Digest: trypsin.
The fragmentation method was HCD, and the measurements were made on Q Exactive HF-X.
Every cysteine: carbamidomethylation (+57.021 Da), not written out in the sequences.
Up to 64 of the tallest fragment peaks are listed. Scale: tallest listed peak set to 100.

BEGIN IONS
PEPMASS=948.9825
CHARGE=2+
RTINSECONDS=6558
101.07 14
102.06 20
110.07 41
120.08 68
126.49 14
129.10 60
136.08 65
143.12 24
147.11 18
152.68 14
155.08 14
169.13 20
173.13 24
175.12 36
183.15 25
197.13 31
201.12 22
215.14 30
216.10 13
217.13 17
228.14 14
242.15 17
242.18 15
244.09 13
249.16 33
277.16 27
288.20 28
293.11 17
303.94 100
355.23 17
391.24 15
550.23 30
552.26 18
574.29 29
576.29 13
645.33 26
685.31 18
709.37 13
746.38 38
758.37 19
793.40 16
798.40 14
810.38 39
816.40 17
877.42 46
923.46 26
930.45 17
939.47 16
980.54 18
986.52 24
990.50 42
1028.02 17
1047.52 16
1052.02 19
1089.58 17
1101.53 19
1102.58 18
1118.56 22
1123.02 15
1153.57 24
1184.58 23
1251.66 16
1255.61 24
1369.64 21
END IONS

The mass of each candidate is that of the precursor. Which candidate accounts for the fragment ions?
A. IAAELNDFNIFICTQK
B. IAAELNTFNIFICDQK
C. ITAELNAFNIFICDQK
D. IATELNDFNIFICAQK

The answer is C.

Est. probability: 99%
Interpreted peaks: y1 = 147.11 | y4 = 550.23 | y6 = 810.38 | y7 = 923.46 | y9 = 1184.58 | y10 = 1255.61 | y11 = 1369.64 | b2 = 215.14 | y1-H2O = 129.10 | b2-H2O = 197.13 | imm Q = 101.07 | imm E = 102.06 | imm F = 120.08